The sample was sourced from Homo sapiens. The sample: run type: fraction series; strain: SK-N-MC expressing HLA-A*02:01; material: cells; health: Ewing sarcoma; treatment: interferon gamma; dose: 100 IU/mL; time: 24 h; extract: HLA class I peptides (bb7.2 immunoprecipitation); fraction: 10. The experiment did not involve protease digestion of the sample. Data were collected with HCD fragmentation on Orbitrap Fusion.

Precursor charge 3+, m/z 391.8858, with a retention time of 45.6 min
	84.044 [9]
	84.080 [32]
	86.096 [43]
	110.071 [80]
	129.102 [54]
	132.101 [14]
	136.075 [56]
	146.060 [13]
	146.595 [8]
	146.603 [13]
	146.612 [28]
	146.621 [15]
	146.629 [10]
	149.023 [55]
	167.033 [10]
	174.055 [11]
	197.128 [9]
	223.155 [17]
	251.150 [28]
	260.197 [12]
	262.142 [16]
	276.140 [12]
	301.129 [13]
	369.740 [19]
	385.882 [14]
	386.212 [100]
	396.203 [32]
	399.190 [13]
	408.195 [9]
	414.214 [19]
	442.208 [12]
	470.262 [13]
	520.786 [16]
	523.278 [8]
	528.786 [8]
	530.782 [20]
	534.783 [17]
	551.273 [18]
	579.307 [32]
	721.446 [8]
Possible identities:
* HLYHYTVKL (99%)
Mods: none
Formula: C57H84N14O13
Calculated monoisotopic mass: 1172.6342 Da
Precursor mass error: +1.1 ppm
Explained intensity: 57%
Bond coverage: 6 of 8
Protein: Huntingtin-interacting protein 1-related protein (HIP1R, O75146)
Position in protein: 225-233
Species: Homo sapiens
Order not fixed by the main ion series: H1-L2, Y5-T6
Matched peaks: 84.080 = imm(K-NH3), 86.096 = imm(L/I), 110.071 = imm(H), 132.101 = y1, 136.075 = imm(Y), 223.155 = a2, 251.150 = b2, 260.197 = y2, 276.140 = b4^2+, 301.129 = int(YH), 385.882 = p-H2O^3+, 386.212 = p-NH3^3+, 396.203 = b3-H2O, 399.190 = b6-H2O^2+, 408.195 = b6^2+, 414.214 = b3, 523.278 = a4, 551.273 = b4